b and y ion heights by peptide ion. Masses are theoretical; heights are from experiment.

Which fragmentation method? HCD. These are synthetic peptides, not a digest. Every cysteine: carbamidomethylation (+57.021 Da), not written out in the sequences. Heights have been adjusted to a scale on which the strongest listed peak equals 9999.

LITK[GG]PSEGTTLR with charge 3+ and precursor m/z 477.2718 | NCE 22
860.447	4299 "y8"
763.394	300 "y7"
676.362	400 "y6"
658.862	1200 "y11²⁺"
602.320	9999 "y10²⁺"
570.361	300 "b4"
551.796	1100 "y9²⁺"
547.320	1500 "y5"
490.298	300 "y4"
442.248	100 "b7²⁺"
430.727	1300 "y8²⁺"
389.251	400 "y3"
328.223	200 "b3"
288.203	100 "y2"
227.175	1999 "b2"
175.119	100 "y1"

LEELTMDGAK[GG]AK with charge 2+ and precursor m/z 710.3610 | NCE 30
1306.631	300 "y11"
1177.588	3300 "y10"
1048.546	3401 "y9"
960.434	200 "b9"
935.461	9999 "y8"
834.414	6098 "y7"
703.373	5800 "y6"
653.819	400 "y11²⁺"
588.346	4599 "y5"
586.308	600 "b5"
531.325	800 "y4"
524.776	100 "y9²⁺"
485.261	900 "b4"
468.234	500 "y8²⁺"
460.288	1700 "y3"
372.177	7900 "b3"
243.134	9599 "b2"
218.150	1000 "y2"
147.113	800 "y1"

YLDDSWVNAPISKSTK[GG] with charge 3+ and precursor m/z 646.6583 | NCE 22
1064.468	1100 "b9"
1059.579	1600 "y9"
993.431	1200 "b8"
945.536	1200 "y8"
887.952	1600 "y15²⁺"
874.499	6298 "y7"
831.410	9999 "y14²⁺"
788.886	1500 "b14²⁺"
780.320	1200 "b6"
773.897	600 "y13²⁺"
716.383	1100 "y12²⁺"
672.867	500 "y11²⁺"
664.362	1600 "y5"
530.293	1300 "y9²⁺"
473.272	1000 "y8²⁺"
437.753	3999 "y7²⁺"
392.182	400 "b3"
277.155	2600 "b2"
261.156	500 "y1"

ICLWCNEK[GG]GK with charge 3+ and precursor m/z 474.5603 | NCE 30
1035.468	2700 "y7"
849.388	3501 "y6"
733.316	600 "b5"
689.358	4599 "y5"
654.795	500 "y9²⁺"
575.315	3701 "y4"
573.285	1800 "b4"
518.237	800 "y7²⁺"
446.272	6899 "y3"
425.198	900 "y6²⁺"
387.206	4099 "b3"
274.122	9999 "b2"
204.134	3798 "y2"
147.113	2199 "y1"

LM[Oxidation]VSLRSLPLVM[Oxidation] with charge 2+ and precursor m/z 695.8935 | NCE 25
1225.734	3999 "b11"
1130.660	1800 "y10"
1126.665	3798 "b10"
1031.592	1100 "y9"
1013.581	200 "b9"
944.560	300 "y8"
916.528	7201 "b8"
831.476	400 "y7"
803.444	400 "b7"
716.412	300 "b6"
639.351	100 "y11²⁺"
613.370	2500 "b11²⁺"
588.343	300 "y5"
563.836	3899 "b10²⁺"
507.294	1999 "b9²⁺"
475.258	9999 "y4"
458.768	700 "b8²⁺"
447.227	200 "b4"
378.206	200 "y3"
360.195	800 "b3"
265.122	6098 "y2"
261.127	2500 "b2"
166.053	7402 "y1"

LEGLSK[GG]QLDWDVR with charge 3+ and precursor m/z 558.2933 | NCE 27
931.463	3200 "y7"
870.468	1400 "b7"
803.405	3899 "y6"
780.394	4499 "y12²⁺"
742.409	1800 "b6"
715.873	9999 "y11²⁺"
690.321	8798 "y5"
687.362	2500 "y10²⁺"
630.820	3798 "y9²⁺"
587.304	2300 "y8²⁺"
575.294	5000 "y4"
549.793	1700 "b9²⁺"
413.239	1200 "b4"
389.214	2099 "y3"
300.155	1500 "b3"
274.187	5200 "y2"
243.134	7402 "b2"
175.119	2800 "y1"

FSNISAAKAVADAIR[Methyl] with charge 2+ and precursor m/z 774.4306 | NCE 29
1199.711	600 "y12"
1175.605	1400 "b12"
1086.627	9999 "y11"
999.595	4499 "y10"
928.557	5800 "y9"
890.473	1000 "b9"
857.520	5097 "y8"
729.425	6699 "y7"
700.896	2099 "y14²⁺"
691.341	1100 "b7"
658.388	2300 "y6"
657.380	2500 "y13²⁺"
620.304	500 "b6"
600.359	2199 "y12²⁺"
559.320	1700 "y5"
549.267	900 "b5"
543.817	1999 "y11²⁺"
488.283	300 "y4"
462.235	1500 "b4"
373.256	3999 "y3"
349.151	4199 "b3"
235.108	500 "b2"
189.135	2400 "y1"

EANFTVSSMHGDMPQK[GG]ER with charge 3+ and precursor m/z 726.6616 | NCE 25
1211.559	400 "y9"
1074.500	900 "y8"
1024.968	300 "y17²⁺"
989.449	3000 "y16²⁺"
937.912	100 "b16²⁺"
932.427	3200 "y15²⁺"
902.451	500 "y6"
858.893	9999 "y14²⁺"
808.369	5898 "y13²⁺"
771.411	1200 "y5"
758.835	7299 "y12²⁺"
715.319	1800 "y11²⁺"
674.358	200 "y4"
671.803	400 "y10²⁺"
606.283	900 "y9²⁺"
563.246	200 "b5"
462.198	300 "b4"
386.209	700 "y5²⁺"
315.130	1100 "b3"
201.087	600 "b2"
175.119	200 "y1"